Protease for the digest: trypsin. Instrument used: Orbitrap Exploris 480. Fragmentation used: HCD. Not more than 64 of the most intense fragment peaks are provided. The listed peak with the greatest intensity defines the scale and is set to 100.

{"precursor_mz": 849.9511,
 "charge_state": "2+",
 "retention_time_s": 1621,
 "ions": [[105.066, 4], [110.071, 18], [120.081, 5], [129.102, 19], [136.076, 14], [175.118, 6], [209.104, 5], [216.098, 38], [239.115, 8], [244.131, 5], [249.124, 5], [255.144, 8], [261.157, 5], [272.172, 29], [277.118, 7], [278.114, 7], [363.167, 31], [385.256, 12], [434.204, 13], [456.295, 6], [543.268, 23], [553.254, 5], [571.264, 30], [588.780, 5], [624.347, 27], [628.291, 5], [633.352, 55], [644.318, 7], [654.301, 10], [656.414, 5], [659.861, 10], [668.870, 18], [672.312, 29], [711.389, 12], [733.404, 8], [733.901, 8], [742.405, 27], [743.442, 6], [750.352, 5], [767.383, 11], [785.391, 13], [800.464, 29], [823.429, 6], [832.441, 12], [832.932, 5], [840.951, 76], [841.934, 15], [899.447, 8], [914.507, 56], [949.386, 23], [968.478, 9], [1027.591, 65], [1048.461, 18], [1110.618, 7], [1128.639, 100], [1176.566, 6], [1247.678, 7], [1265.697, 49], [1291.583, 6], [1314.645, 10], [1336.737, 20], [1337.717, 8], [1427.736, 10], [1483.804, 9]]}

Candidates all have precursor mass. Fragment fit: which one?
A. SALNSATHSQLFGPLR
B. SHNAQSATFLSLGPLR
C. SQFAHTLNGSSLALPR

Candidate C. Matching the b and y ions to the spectrum gives 4 for A, 3 for B and 24 for C.

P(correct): 99%
Annotation: 175.12 y1; 272.17 y2; 385.26 y3; 456.30 y4; 656.41 y6; 743.44 y7; 800.46 y8; 914.51 y9; 1027.59 y10; 1128.64 y11; 1265.70 y12; 633.35 y12++; 1336.74 y13; 668.87 y13++; 1483.80 y14; 742.41 y14++; 216.10 b2; 363.17 b3; 434.20 b4; 571.26 b5; 672.31 b6; 785.39 b7; 1314.65 b13; 1427.74 b14; 255.14 y2-NH3; 1110.62 y11-H2O; 1247.68 y12-H2O; 624.35 y12-H2O++; 659.86 y13-H2O++; 733.40 y14-H2O++; 553.25 b5-H2O; 654.30 b6-H2O; 767.38 b7-H2O; 543.27 a5; 644.32 a6; 840.95 precursor-H2O++; 209.10 internal AH; 239.12 internal HT; 110.07 immonium H; 120.08 immonium F; 733.90 y14-H2O++ isotope